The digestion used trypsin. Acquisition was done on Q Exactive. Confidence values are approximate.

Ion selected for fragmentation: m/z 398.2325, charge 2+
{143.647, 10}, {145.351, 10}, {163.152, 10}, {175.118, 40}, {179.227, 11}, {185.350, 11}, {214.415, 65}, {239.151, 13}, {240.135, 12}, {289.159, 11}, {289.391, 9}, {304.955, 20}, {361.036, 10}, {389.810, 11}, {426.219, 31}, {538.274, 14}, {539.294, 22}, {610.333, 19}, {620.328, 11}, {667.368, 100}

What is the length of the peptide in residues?
Residue count: 7.

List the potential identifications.
* KGALHNR - 99%

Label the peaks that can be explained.
y1 (175.118), y2 (289.159), y3 (426.219), y4 (539.294), y5 (610.333), y6 (667.368), b3-H2O (239.151), b3-NH3 (240.135)